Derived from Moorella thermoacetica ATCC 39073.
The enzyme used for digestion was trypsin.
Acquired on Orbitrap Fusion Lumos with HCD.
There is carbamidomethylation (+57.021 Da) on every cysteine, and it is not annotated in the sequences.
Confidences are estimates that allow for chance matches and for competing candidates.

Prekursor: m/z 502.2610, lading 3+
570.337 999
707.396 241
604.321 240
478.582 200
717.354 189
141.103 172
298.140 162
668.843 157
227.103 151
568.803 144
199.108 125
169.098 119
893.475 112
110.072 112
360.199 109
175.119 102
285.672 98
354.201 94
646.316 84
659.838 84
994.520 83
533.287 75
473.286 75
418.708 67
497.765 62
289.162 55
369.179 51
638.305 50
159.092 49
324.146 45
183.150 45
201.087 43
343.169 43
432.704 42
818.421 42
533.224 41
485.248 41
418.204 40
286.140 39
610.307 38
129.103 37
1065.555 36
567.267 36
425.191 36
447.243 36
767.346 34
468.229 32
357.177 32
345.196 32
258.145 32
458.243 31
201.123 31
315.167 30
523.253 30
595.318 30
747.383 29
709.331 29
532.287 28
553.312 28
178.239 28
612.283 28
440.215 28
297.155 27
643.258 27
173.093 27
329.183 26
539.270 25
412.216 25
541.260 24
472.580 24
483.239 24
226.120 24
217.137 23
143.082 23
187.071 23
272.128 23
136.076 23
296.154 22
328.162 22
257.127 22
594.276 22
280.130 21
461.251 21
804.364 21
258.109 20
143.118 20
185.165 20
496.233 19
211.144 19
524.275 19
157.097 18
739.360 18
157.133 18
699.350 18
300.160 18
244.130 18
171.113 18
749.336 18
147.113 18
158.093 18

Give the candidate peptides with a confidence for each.
- APEAAATWHPLAGGR, 99%

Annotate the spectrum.
y1	175.119
y3	289.162
y4	360.199
y5	473.286
y6	570.337
y6++	285.672
y7	707.396
y7++	354.201
y8	893.475
y8++	447.243
y9	994.520
y9++	497.765
y10	1065.555
y10++	533.287
y11++	568.803
y12++	604.321
y13++	668.843
y14+++	478.582
b2	169.098
b3	298.140
b4	369.179
b5	440.215
y1-NH3	158.093
y4-NH3	343.169
y6-NH3	553.312
y10-H2O++	524.275
y12-H2O++	595.318
y13-H2O++	659.838
b3-H2O	280.130
a2	141.103
internal AA	143.082
internal AT	173.093
internal PL-CO	183.150
internal PE-CO	199.108
internal EA	201.087
internal PL	211.144
internal AAT-H2O	226.120
internal PE	227.103
internal AAT	244.130
internal WH-CO	296.154
internal AAAT	315.167
internal WH	324.146
internal TWH	425.191
internal ATWH	496.233
internal PEAAAT	541.260
immonium H	110.072
immonium W	159.092